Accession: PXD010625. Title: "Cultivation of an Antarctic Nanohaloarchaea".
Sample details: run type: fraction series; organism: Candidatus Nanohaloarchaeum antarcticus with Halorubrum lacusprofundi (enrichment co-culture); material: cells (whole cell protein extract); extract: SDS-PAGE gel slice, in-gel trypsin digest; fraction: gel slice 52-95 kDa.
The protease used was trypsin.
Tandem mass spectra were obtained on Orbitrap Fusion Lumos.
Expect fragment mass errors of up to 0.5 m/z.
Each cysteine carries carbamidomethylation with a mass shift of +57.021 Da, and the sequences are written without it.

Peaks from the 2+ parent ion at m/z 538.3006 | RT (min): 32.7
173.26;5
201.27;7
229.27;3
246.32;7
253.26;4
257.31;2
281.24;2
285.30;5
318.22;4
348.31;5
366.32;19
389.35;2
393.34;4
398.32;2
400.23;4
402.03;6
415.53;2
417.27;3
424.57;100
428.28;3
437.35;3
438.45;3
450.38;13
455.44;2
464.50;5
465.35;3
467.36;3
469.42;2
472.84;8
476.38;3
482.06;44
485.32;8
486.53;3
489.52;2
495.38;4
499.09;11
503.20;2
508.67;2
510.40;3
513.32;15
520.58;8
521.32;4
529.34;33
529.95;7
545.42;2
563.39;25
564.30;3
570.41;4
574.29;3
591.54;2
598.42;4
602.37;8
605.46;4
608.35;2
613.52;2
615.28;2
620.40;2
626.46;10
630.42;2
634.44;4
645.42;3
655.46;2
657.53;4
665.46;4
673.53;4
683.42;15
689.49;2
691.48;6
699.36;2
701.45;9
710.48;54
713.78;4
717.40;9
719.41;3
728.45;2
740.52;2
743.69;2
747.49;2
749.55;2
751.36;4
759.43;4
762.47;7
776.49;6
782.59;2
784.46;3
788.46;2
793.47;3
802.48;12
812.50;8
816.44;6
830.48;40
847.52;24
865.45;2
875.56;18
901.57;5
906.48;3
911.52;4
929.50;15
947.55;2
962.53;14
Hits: {"LDHFLGFVK": 0.99}
Modified residues: none | Calculated monoisotopic mass: 1074.5862 Da | Precursor error: +0.4 ppm | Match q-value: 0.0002 | Neutral mass: 1074.587 Da
Explained peaks:
y2 +VK	246.32
y3 +F	393.34
y4 +G	450.38
y5 +L	563.39
y6 +F	710.48
y7 +H	847.52
y7++	424.57
y8 +D	962.53
y8++	482.06
b3 +LDH	366.32
b4 +F	513.32
b5 +L	626.46
b6 +G	683.42
b7 +F	830.48
b8 +V	929.50
y5-H2O	545.42
y8-H2O++	472.84
b3-H2O	348.31
b4-H2O	495.38
b5-H2O	608.35
b6-H2O	665.46
b7-H2O	812.50
b8-H2O	911.52
a2	201.27
a4	485.32
a7	802.48
p-H2O++	529.34
y5 M+1	564.30